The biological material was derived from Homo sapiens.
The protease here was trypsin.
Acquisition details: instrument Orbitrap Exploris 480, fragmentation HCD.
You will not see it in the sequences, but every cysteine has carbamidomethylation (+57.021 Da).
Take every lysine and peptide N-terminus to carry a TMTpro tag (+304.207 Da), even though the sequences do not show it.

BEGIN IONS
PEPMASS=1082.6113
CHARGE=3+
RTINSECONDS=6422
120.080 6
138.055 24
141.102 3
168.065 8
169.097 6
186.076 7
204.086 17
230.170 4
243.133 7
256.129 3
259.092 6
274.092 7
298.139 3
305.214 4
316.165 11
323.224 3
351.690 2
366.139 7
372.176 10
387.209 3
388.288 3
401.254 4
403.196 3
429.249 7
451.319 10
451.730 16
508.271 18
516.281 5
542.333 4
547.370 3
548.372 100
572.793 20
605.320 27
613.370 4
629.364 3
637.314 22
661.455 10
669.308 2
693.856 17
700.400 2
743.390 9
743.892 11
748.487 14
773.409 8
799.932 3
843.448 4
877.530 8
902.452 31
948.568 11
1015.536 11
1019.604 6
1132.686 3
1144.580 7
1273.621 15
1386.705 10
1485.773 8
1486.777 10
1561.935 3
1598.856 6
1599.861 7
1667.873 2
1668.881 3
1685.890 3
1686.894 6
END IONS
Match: NADPAELEQ(deam)IVLSPAFILAAESLPK - firm, 99%
Chemical formula: C136[13C]14H243N29[15N]4O45
Calculated mass: 3244.8092 Da
Precursor mass error: +0.9 ppm
Share of listed intensity explained: 64%
Bonds covered: 18 of 24
Precursor neutral mass: 3244.812 Da
Order not fixed by the main ion series: N1-D3, P4-A5, P14-I17
What each peak is: 451.319 -> y1; 548.372 -> y2; 661.455 -> y3; 748.487 -> y4; 877.530 -> y5; 948.568 -> y6; 1019.604 -> y7; 1132.686 -> y8; 605.320 -> b3; 773.409 -> b5; 902.452 -> b6; 1015.536 -> b7; 1144.580 -> b8; 1273.621 -> b9; 1386.705 -> b10; 1485.773 -> b11; 1598.856 -> b12; 1685.890 -> b13; 1667.873 -> b13-H2O; 141.102 -> int. PA-CO; 169.097 -> int. PA; 243.133 -> int. EL; 256.129 -> int. SPA; 259.092 -> int. EQ(deam); 298.139 -> int. PAE; 316.165 -> int. PAF; 372.176 -> int. ELE; 403.196 -> int. SPAF; 429.249 -> int. PAFI; 542.333 -> int. PAFIL; 613.370 -> int. PAFILA; 669.308 -> int. PAELEQ(deam); 120.080 -> Imm-F; 305.214 -> intact tag; 1486.777 -> b11 isotope; 1599.861 -> b12 isotope; 1668.881 -> b13-H2O isotope; 1686.894 -> b13 isotope